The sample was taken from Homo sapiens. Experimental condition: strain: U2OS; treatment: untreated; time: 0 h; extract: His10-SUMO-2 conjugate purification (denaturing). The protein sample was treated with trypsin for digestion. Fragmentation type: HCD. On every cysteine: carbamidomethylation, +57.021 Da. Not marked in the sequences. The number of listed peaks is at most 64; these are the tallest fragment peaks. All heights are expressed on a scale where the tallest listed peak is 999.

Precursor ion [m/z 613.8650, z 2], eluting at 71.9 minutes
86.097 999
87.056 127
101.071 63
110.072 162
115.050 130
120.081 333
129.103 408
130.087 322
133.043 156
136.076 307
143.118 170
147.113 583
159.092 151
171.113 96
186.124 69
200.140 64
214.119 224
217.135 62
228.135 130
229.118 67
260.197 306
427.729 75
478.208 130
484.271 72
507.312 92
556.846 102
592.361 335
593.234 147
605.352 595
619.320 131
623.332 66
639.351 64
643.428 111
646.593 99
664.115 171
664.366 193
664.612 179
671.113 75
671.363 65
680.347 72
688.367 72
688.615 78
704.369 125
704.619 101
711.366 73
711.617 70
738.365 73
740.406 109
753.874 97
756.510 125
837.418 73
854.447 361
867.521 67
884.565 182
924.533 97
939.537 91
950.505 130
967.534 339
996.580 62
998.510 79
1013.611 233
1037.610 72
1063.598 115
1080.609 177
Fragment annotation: y1 +K = 147.113, y2 +L = 260.197, y5 +RNI = 643.428, y6 +I = 756.510, y7 +Q = 884.565, y8 +E = 1013.611, y8 2+ = 507.312, y9 2+ +V = 556.846, b1 +[Carbamyl]-A = 115.050, b2 +V = 214.119, b6 = 740.406, b7 +N = 854.447, b7 2+ = 427.729, b8 +I = 967.534, b8 2+ = 484.271, b9 +L = 1080.609, y1-H2O = 129.103, y1-NH3 = 130.087, y8-NH3 = 996.580, b7-NH3 = 837.418, b8-NH3 = 950.505, b9-NH3 = 1063.598, a1 = 87.056, a2 = 186.124, a8 = 939.537, prec-NH3 2+ = 605.352, internal NI-CO = 200.140, internal NI = 228.135, internal VE = 229.118, imm L/I = 86.097, imm Q = 101.071
Possible peptides:
* [Carbamyl]-AVEQIRNILK (confident, 99%)
Modifications: carbamylation on the N-terminus
Mass error: +1.0 ppm
Intensity explained: 61%
Protein match: Splicing factor 1 (SF1, Q15637)
Protein's organism: Homo sapiens
Stretches of unproven order: none